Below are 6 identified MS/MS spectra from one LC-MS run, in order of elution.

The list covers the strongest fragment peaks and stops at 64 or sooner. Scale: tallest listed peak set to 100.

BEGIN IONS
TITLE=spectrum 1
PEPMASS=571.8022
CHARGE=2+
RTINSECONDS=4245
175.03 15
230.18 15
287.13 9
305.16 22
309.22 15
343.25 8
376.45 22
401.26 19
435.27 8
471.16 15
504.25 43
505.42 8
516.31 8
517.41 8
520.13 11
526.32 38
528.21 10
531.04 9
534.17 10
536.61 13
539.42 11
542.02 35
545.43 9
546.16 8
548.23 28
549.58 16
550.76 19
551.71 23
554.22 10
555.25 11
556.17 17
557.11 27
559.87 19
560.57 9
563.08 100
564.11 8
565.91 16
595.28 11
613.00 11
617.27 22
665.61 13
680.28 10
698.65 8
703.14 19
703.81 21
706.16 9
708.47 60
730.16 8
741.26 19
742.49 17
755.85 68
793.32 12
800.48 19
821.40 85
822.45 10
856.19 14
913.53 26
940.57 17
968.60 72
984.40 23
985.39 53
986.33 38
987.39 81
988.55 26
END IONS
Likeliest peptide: (+229.16)-GNFC(+57.02)LFR
ID confidence: confident, 99%
Mass error: -0.6 ppm; Matched intensity: 30%; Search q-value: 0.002
Peak assignments: y1 175.03, y3 435.27, y4 595.28, b1 287.13, b2 401.26, b3 548.23, b4 708.47, b5 821.40, b6 968.60, y2-NH3 305.16, precursor-H2O 2+ 563.08, b5 M+1 822.45

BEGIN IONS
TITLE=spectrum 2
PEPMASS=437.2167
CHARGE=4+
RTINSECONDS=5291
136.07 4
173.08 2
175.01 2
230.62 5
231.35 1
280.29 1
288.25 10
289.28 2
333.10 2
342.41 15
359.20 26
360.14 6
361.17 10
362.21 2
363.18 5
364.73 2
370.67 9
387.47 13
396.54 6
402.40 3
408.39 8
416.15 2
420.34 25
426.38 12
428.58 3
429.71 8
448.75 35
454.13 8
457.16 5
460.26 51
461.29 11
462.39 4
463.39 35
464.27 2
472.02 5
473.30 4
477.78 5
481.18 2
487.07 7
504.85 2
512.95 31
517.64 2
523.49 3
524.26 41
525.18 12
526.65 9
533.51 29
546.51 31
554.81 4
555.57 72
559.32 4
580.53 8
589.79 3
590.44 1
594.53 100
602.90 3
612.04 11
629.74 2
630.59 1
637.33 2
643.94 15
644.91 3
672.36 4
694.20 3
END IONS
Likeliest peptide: (+229.16)-MYLGYEYVTAIR + a calcium ion in place of two protons (+37.947 Da) (site open)
ID confidence: fairly confident, 90%
Peak assignments: y2 288.25, y3 359.20, y4 460.26, y4 2+ 230.62, y5 559.32, y8 2+ 526.65, y9 2+ 555.57, y10 2+ 612.04, b1 361.17, b2 524.26, b3 637.33, b6 2+ 512.95, b7 2+ 594.53, b8 2+ 643.94, a1 333.10, imm Y 136.07, y3 M+1 360.14, b1 M+1 362.21, y4 M+1 461.29, b2 M+1 525.18

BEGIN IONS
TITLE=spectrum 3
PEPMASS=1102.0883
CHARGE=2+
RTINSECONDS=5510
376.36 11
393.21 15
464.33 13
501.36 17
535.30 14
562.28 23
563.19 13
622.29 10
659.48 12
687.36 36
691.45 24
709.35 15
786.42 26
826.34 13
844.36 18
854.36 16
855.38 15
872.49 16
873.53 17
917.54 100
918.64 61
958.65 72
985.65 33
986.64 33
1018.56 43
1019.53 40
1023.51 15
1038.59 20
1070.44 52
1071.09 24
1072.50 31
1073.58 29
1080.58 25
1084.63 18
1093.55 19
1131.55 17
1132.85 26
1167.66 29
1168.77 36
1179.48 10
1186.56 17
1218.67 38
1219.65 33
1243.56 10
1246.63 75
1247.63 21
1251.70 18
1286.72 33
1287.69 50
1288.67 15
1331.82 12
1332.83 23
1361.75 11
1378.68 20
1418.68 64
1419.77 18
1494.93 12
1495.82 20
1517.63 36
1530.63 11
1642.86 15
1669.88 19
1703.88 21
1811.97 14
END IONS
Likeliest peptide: (+229.16)-YAASSYLSLTPEQ(+0.98)WK(+229.16)
ID confidence: fairly confident, 95%
Mass error: +0.3 ppm; Matched intensity: 36%; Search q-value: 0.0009
Peak assignments: y1 376.36, y2 562.28, y3 691.45, y5 917.54, y6 1018.56, y7 1131.55, y8 1218.67, y9 1331.82, b1 393.21, b2 464.33, b3 535.30, b4 622.29, b5 709.35, b6 872.49, b7 985.65, b8 1072.50, b10 1286.72, b6-H2O 854.36, b9-H2O 1167.66, y10 or b12-H2O 1494.93, y5 M+1 918.64, y8 M+1 1219.65

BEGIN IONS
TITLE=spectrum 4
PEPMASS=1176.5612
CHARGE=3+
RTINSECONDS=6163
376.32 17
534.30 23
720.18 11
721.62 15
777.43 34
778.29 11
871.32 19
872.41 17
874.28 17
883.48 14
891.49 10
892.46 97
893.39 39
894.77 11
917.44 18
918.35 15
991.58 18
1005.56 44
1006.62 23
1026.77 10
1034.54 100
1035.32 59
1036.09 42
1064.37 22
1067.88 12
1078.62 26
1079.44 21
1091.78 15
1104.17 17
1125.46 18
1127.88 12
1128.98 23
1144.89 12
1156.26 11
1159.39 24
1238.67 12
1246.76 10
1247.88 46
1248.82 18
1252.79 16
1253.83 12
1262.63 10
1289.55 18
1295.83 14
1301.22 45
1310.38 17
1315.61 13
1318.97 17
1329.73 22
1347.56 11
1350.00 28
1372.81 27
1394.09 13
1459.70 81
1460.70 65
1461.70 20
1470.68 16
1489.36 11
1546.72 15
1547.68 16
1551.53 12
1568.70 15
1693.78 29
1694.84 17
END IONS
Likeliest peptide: (+229.16)-YTTFEYPNTISFSC(+57.02)NTGFYLN(+0.98)GADSAK(+229.16)
ID confidence: fairly confident, 95%
Mass error: -0.8 ppm; Matched intensity: 55%; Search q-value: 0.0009
Peak assignments: y1 376.32, y3 534.30, y6 777.43, y7 892.46, y8 1005.56, y10 1315.61, y11 1372.81, y14 2+ 874.28, y16 2+ 991.58, y18 2+ 1091.78, y21 2+ 1247.88, y23 2+ 1394.09, y26 2+ 1568.70, b5 871.32, b6 1034.54, b10 1459.70, b11 1546.72, b12 1693.78, b16 2+ 1078.62, y21-H2O 2+ 1238.67, y6 M+1 778.29, y7 M+1 893.39, y8 M+1 1006.62, b10 M+1 1460.70, b11 M+1 1547.68, b12 M+1 1694.84

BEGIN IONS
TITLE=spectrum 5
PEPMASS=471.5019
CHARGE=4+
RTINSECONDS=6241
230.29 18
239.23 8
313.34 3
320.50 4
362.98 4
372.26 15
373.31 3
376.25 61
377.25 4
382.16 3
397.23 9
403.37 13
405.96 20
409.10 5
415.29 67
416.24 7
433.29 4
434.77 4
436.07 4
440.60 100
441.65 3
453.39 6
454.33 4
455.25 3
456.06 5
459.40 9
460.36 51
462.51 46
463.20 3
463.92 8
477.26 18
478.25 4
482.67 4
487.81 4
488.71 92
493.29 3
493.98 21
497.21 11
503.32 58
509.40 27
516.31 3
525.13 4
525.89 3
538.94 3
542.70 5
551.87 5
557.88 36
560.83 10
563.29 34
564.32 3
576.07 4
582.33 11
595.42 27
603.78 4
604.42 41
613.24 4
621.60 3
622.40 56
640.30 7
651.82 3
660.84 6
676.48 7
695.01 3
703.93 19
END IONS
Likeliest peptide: (+229.16)-VSFLSALEEYTK(+229.16) + a calcium ion in place of two protons (+37.947 Da) (site open)
ID confidence: fairly confident, 90%
Peak assignments: y1 376.25, y2 477.26, y3 640.30, y7 2+ 560.83, y8 2+ 604.42, b3 563.29, b4 676.48, b8 2+ 557.88, b9 2+ 622.40, b10 2+ 703.93, y8-H2O 2+ 595.42, y1 M+1 377.25, y2 M+1 478.25, b3 M+1 564.32

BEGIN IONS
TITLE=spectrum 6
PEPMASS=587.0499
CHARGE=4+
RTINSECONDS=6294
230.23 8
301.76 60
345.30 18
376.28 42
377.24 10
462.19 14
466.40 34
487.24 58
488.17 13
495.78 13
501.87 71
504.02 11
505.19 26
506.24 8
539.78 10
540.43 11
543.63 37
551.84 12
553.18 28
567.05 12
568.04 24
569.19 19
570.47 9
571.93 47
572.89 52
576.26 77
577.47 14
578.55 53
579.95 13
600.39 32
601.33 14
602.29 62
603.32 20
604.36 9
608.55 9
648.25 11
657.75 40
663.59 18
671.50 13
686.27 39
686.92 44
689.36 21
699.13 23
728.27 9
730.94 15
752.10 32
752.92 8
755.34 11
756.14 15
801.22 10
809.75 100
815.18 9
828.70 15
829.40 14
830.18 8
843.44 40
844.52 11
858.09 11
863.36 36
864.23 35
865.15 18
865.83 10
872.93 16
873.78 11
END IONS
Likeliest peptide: (+229.16)-EQLQDMGLVDLFSPEK(+229.16) plus a calcium ion in place of two protons (+37.947 Da), site not determined
ID confidence: fairly confident, 90%
Peak assignments: y1 376.28, y2 505.19, y3 602.29, y3 2+ 301.76, y4 689.36, y4 2+ 345.30, y9 2+ 657.75, y10 2+ 686.27, y11 2+ 752.10, y12 2+ 809.75, b2 487.24, b3 600.39, b5 843.44, b8 2+ 572.89, b11 2+ 755.34, b13-H2O 2+ 863.36, y1 M+1 377.24, b2 M+1 488.17, y2 M+1 506.24, y3 M+1 603.32, b5 M+1 844.52

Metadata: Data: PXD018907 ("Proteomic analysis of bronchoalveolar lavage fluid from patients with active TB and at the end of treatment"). The sample originates from Homo sapiens. The proteins underwent trypsin digestion. The spectra come from Orbitrap Fusion Lumos, and fragmentation was by CID. Low-resolution MS/MS; allow 0.5 m/z on fragment masses.